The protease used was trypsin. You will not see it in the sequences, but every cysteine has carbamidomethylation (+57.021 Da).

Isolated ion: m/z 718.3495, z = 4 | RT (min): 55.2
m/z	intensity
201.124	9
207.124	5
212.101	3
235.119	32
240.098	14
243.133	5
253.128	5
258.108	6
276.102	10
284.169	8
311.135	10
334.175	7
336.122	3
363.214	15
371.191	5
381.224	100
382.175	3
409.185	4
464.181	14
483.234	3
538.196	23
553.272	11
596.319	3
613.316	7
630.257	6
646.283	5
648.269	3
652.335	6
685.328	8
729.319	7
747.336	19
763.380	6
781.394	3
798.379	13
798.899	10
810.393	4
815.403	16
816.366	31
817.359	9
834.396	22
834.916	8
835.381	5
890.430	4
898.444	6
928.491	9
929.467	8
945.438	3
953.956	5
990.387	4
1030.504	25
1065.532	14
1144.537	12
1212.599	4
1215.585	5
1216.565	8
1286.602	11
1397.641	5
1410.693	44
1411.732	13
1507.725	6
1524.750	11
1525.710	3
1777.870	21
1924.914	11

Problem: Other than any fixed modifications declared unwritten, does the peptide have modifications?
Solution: Yes. Mods: oxidation on M3.

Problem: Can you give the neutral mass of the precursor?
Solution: 2869.369 Da, i.e. (m/z − 1.00728) × 4.

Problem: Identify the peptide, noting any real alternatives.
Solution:
* TSM[+15.9949]QPSVSIEQAANPTFHIYVGDPHK	firm

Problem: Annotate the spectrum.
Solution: 201.12 internal SI; 207.12 internal PH-CO; 212.10 internal NP; 235.12 internal PH; 240.10 internal EQ-H2O; 243.13 internal IE; 258.11 internal EQ; 276.10 internal M[+15.9949]Q; 284.17 y2; 336.12 b3; 363.21 y3-H2O; 371.19 internal IEQ; 381.22 y3; 464.18 b4; 483.23 internal PTFH; 553.27 y5; 596.32 internal PTFHI; 613.32 internal PSVSIE; 630.26 b6-H2O; 648.27 b6; 652.34 y6; 729.32 b7-H2O; 747.34 b7; 798.38 y7-NH3; 815.40 y7; 816.37 b8-H2O; 928.49 y8; 953.96 y17-NH3^2+; 1065.53 y9; 1212.60 y10; 1410.69 y12; 1507.73 y13-NH3; 1524.75 y13; 1777.87 y16-NH3; 1924.91 b18-H2O

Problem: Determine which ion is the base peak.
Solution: Peak m/z 381.224 -> y3: the last 3 residues (PHK), charge 1+.